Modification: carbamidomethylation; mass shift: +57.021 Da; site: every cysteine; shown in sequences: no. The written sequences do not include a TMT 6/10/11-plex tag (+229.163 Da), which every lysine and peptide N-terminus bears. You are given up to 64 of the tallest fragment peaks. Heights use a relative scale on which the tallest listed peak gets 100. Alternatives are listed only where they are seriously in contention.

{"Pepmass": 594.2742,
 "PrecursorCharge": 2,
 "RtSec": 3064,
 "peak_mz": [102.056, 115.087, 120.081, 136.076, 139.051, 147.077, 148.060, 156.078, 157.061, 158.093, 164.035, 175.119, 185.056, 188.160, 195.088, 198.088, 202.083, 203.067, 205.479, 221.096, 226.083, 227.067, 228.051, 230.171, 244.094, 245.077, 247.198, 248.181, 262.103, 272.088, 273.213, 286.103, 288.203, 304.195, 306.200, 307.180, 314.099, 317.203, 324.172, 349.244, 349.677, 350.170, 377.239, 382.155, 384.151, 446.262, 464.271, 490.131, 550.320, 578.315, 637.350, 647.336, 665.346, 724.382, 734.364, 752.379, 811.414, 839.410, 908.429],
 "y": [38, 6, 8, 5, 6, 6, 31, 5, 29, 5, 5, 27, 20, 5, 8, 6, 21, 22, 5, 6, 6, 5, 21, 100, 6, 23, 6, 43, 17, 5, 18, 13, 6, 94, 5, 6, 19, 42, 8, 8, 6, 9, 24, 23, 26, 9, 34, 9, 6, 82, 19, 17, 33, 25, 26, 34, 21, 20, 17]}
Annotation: [(148.060, "y1"), (262.103, "y2"), (377.239, "b1"), (464.271, "b2"), (578.315, "b3"), (665.346, "b4"), (752.379, "b5"), (839.410, "b6"), (244.094, "y2-H2O"), (245.077, "y2-NH3"), (446.262, "b2-H2O"), (647.336, "b4-H2O"), (734.364, "b5-H2O"), (908.429, "b7-H2O"), (349.244, "a1"), (550.320, "a3"), (637.350, "a4"), (724.382, "a5"), (811.414, "a6"), (102.056, "immonium E"), (120.081, "immonium F"), (230.171, "tag ion")]
Ranking: {"FSNSSSSNE": 0.99}
Chemical formula: C45[13C]4H75N12[15N]O21
Theoretical neutral mass: 1186.5305 Da
Error: +2.8 ppm
Explained intensity: 52%
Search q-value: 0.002
Protein: Filaggrin-2 (FLG2, Q5D862)
Stretches of unproven order: none

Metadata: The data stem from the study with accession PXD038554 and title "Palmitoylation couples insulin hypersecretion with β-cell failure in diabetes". The sample under study is from Mus musculus. Sample conditions: material: pancreatic islets; extract: acyl-RAC palmitoylated protein enrichment. The digesting enzyme was trypsin. Data acquired on Q Exactive HF.